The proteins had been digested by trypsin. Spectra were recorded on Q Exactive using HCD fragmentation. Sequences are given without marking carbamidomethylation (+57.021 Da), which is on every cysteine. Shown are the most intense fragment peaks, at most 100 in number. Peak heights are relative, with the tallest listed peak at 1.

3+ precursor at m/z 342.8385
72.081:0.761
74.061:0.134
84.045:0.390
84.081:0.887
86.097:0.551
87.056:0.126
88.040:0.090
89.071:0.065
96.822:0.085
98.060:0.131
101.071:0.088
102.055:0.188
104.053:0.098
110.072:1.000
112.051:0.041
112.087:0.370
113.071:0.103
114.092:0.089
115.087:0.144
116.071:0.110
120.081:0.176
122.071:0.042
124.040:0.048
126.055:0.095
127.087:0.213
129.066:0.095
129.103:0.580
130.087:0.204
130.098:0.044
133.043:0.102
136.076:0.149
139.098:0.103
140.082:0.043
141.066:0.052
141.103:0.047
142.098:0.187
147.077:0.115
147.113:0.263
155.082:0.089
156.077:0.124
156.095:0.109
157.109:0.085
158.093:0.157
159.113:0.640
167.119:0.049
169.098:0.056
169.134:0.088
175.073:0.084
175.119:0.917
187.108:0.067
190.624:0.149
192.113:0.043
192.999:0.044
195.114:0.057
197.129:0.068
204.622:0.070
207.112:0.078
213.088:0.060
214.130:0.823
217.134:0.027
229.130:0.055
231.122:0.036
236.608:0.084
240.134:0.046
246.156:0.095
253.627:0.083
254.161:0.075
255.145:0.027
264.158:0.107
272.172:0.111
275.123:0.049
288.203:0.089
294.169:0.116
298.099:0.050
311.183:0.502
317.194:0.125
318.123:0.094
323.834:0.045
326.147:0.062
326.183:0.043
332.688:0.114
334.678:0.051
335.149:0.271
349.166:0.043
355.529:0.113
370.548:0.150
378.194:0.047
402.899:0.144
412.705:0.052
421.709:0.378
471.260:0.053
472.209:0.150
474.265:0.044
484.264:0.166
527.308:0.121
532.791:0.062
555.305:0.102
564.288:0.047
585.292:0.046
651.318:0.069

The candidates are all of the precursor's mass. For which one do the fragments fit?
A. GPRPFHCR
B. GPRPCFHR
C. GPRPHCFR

The answer is A.

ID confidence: 0.95
Annotated peaks: {"110.072": "imm. H", "112.087": "imm. R-NH3", "120.081": "imm. F", "127.087": "a2", "133.043": "imm. C(cam)", "155.082": "b2", "156.095": "b3 2+", "157.109": "y1-H2O", "158.093": "y1-NH3", "175.119": "y1", "204.622": "b4 2+", "236.608": "y3 2+", "311.183": "b3", "318.123": "y2-NH3", "323.834": "y7 3+", "335.149": "y2", "472.209": "y3", "527.308": "a5", "555.305": "b5"}